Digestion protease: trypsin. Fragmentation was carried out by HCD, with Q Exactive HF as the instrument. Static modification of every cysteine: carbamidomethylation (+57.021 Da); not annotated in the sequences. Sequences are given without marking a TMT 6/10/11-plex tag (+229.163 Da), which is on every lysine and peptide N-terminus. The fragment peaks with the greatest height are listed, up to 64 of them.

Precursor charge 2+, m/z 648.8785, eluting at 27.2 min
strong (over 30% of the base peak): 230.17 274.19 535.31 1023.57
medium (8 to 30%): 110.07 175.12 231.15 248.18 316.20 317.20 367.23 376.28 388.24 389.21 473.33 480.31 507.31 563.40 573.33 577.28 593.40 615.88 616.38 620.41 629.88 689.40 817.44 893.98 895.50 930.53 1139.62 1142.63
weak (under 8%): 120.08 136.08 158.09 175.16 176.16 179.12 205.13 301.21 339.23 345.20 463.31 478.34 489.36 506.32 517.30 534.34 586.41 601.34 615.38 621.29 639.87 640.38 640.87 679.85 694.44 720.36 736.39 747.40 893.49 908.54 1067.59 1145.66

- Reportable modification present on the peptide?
  No modifications to list.

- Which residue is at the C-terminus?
  Arginine, written R.

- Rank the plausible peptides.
  HILTVDDVR 0.99

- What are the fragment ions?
  y1 (175.12), y2 (274.19), y3 (389.21), y7 (817.44), y8 (930.53), b1 (367.23), b2 (480.31), b3 (593.40), b4 (694.44), b6 (908.54), b7 (1023.57), y1-NH3 (158.09), a1 (339.23), prec-H2O++ (639.87), immonium H (110.07), whole tag (230.17)

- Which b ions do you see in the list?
  b1, b2, b3, b4, b6 and b7.

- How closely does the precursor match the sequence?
  From the calculated m/z, 648.8773, an error of +1.9 ppm follows.

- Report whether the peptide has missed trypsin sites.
  No, none.